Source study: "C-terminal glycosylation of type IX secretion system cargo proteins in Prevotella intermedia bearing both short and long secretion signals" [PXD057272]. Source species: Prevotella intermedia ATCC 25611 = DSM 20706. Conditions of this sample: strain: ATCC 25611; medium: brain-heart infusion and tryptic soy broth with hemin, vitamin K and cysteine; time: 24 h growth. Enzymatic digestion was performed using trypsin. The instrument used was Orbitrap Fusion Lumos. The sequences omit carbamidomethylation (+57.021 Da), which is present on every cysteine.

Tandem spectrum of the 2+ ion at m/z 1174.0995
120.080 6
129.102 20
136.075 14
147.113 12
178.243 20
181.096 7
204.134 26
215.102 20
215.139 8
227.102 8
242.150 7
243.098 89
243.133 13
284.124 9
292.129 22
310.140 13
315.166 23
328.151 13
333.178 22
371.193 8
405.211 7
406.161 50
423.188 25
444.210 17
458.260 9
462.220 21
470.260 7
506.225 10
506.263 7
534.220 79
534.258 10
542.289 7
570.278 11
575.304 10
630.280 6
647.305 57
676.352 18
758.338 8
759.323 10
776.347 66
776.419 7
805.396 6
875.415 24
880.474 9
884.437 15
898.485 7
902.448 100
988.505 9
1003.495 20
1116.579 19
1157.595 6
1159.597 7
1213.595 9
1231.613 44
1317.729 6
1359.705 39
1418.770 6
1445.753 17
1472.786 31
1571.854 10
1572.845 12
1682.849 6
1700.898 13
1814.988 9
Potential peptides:
1) (+26)-SEYQLEVIKDLTPETLEEGK | 90%
Mods: an acetaldehyde adduct on the N-terminus
Theoretical neutral mass: 2346.1842 Da
Precursor mass error: +0.1 ppm
Matched intensity: 87%
Cleavages seen: 17 of 19
Neutral mass: 2346.184 Da
Ion assignments: 147.113 (y1) | 204.134 (y2) | 333.178 (y3) | 462.220 (y4) | 575.304 (y5) | 676.352 (y6) | 805.396 (y7) | 902.448 (y8) | 1003.495 (y9) | 1359.705 (y12) | 1472.786 (y13) | 1571.854 (y14) | 1700.898 (y15) | 243.098 (b2) | 406.161 (b3) | 534.220 (b4) | 647.305 (b5) | 776.347 (b6) | 875.415 (b7) | 988.505 (b8) | 1231.613 (b10) | 1445.753 (b12) | 129.102 (y1-H2O) | 315.166 (y3-H2O) | 444.210 (y4-H2O) | 884.437 (y8-H2O) | 898.485 (y16-H2O++) | 630.280 (b5-NH3) | 758.338 (b6-H2O) | 759.323 (b6-NH3) | 215.102 (a2) | 506.225 (a4) | 215.139 (int. LT) | 227.102 (int. PE) | 242.150 (int. QL) | 243.133 (int. LE) | 292.129 (int. YQ) | 310.140 (int. TPE-H2O) | 328.151 (int. TPE) | 371.193 (int. QLE) | 405.211 (int. YQL) | 458.260 (int. KDLT) | 470.260 (int. QLEV) | 534.258 (int. EYQL) | 570.278 (int. PETLE) | 136.075 (imm Y) | 1572.845 (y14 M+1)